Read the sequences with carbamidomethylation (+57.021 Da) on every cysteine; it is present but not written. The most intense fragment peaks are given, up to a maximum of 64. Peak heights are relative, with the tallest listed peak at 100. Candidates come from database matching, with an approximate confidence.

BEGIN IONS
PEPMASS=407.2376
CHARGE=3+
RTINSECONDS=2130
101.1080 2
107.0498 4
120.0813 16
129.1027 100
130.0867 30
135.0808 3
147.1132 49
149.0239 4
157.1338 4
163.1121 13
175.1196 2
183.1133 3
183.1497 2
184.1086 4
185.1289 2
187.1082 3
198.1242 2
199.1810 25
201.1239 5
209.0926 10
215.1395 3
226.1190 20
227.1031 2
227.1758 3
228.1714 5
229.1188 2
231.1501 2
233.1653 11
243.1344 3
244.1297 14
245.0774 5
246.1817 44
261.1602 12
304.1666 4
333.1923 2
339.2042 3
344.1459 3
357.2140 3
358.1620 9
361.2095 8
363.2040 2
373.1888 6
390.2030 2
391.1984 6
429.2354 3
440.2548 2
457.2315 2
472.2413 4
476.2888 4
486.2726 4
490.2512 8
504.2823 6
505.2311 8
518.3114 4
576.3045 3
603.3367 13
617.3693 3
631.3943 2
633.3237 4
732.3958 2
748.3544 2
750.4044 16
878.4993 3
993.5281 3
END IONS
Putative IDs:
- LLDKFLEDVK 99%
Elemental formula: C57H94N12O17; Mass error: +4.1 ppm; Backbone bonds with an ion: 8 of 9; Neutral mass: 1218.691 Da; Order not shown by the fragments: none
Labelled peaks: 101.1080 is Imm-K, 120.0813 is Imm-F, 129.1027 is y1-H2O+, 130.0867 is y1-NH3+, 147.1132 is y1+, 199.1810 is a2+, 201.1239 is int LD-CO, 215.1395 is int LE-CO, 227.1758 is b2+, 228.1714 is y2-H2O+, 229.1188 is int LD, 233.1653 is int FL-CO, 243.1344 is int LE, 244.1297 is int DK, 245.0774 is int ED, 246.1817 is y2+, 261.1602 is int FL, 344.1459 is int EDV, 357.2140 is b6-NH3++, 358.1620 is int LED, 361.2095 is y3+, 390.2030 is int FLE, 391.1984 is int DKF, 457.2315 is int LEDV, 472.2413 is y4-H2O+, 490.2512 is y4+, 504.2823 is int LDKF, 505.2311 is int FLED, 603.3367 is y5+, 617.3693 is b5+, 732.3958 is y6-H2O+, 750.4044 is y6+, 878.4993 is y7+, 993.5281 is y8+

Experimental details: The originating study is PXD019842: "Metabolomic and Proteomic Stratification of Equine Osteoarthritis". organism=Equus caballus. The sample: material: synovial fluid; extract: native (no depletion). Cleavage enzyme: trypsin. Instrument: Q Exactive.